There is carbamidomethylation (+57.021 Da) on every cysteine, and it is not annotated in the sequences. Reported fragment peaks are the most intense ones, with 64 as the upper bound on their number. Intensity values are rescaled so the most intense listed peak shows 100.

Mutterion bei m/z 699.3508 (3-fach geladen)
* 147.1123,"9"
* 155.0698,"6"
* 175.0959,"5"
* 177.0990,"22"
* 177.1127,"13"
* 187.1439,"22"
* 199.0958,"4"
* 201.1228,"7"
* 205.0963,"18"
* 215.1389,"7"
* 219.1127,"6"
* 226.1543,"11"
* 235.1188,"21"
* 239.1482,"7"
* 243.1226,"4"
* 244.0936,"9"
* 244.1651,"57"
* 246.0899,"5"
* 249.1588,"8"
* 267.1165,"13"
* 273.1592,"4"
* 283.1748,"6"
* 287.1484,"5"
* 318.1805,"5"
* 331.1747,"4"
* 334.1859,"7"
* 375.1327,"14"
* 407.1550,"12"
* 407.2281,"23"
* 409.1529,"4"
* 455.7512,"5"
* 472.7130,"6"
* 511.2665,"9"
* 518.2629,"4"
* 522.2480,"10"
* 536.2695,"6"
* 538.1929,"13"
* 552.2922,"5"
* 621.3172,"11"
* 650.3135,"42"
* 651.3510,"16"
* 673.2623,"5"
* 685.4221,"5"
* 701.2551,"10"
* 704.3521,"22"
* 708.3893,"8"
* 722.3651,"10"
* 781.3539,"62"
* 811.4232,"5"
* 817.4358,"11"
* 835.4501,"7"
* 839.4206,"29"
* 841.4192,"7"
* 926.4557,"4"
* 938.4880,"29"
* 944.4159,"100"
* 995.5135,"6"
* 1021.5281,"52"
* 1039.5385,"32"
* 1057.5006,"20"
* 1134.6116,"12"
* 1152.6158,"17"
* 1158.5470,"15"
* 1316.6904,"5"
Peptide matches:
  GFLPHVGMVTIYMNEYPK (99%)
Formula: C98H146N22O25S2 | Mass error: +1.7 ppm | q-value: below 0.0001 | Protein match: Signal peptidase complex catalytic subunit SEC11 (NEZAVI_LOCUS11847, A0A9P0HJE4) | Location: 143-160 | Measured neutral mass: 2095.031 Da | Residues whose order the peaks leave open: G1-F2, P4-H5, V6-M8
Matched peaks: 147.1123: y1+, 177.0990: a2+, 187.1439: int TI-CO, 201.1228: int VT, 205.0963: b2+, 215.1389: int TI, 226.1543: y2-H2O+, 235.1188: int PH, 244.0936: int NE, 244.1651: y2+, 246.0899: int MN, 318.1805: b3+, 334.1859: int PHV, 375.1327: int MNE, 407.1550: int NEY, 407.2281: y3+, 409.1529: int YMN, 472.7130: y7++, 511.2665: b10-H2O++, 518.2629: y4-H2O+, 522.2480: int PHVGM, 536.2695: y4+, 538.1929: int YMNE, 552.2922: b5+, 621.3172: int PHVGMV, 650.3135: y5+, 781.3539: y6+, 811.4232: a8+, 839.4206: b8+, 938.4880: b9+, 944.4159: y7+, 1021.5281: b10-H2O+, 1039.5385: b10+, 1057.5006: y8+, 1134.6116: b11-H2O+, 1152.6158: b11+, 1158.5470: y9+

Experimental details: Sample source (organism): Nezara viridula. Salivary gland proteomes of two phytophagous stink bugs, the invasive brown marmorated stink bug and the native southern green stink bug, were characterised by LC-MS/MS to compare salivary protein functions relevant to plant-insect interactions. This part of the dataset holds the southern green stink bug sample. The peptides come from proteins digested with trypsin. What were the spectra measured on? Q Exactive Plus.